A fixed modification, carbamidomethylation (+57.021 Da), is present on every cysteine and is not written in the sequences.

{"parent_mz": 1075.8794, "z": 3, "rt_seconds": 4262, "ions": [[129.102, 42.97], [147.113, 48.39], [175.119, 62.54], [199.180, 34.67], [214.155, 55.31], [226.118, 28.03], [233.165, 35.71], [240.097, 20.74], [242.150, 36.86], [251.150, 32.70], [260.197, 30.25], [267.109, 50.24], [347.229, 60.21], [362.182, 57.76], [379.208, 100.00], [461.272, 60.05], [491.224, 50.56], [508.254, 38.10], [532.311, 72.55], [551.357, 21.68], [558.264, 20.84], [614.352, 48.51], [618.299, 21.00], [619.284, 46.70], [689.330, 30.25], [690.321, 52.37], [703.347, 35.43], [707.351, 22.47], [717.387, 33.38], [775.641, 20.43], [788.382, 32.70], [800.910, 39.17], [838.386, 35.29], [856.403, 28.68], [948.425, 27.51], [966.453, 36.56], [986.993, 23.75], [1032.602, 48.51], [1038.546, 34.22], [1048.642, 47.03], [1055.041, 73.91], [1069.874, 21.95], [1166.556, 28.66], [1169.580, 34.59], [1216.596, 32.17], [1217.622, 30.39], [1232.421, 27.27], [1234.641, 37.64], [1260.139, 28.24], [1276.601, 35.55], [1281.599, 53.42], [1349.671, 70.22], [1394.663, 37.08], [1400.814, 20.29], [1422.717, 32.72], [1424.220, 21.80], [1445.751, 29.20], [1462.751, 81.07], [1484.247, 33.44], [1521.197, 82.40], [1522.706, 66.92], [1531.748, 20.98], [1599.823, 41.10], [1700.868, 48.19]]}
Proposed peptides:
1) QLHEQAMQFGQLLTHLDTTQQMIANSLK with an M+1 precursor (prob. 0.85)
PTMs: none
Matched intensity: 58%
Source protein: Dynactin subunit 2 (DCTN2, Q13561)
Protein's organism: Homo sapiens
Precursor neutral mass: 3224.616 Da (M+1 peak)
Stretches of unproven order: Q1-L2, Q5-A6, F9-L13, T18-I23
Peak annotations: 147.113 y1 +K; 260.197 y2 +L; 347.229 y3 +S; 461.272 y4 +N; 532.311 y5 +A; 1234.641 y11; 1349.671 y12 +D; 1462.751 y13 +L; 1599.823 y14 +H; 1700.868 y15 +T; 242.150 b2 +QL; 379.208 b3 +H; 508.254 b4 +E; 707.351 b6 +QA; 838.386 b7 +M; 966.453 b8 +Q; 129.102 y1-H2O; 1217.622 y11-NH3; 1445.751 y13-NH3; 362.182 b3-NH3; 491.224 b4-NH3; 618.299 b5-H2O; 619.284 b5-NH3; 689.330 b6-H2O; 690.321 b6-NH3; 948.425 b8-H2O; 1394.663 b12-NH3; 986.993 b17-H2O 2+; 1216.596 b21-NH3 2+; 1281.599 b22-H2O 2+; 214.155 a2; 1069.874 prec-NH3 3+; 251.150 int. LH; 267.109 int. HE

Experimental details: The sample was taken from Homo sapiens. enzyme=trypsin. Fragmentation type: HCD.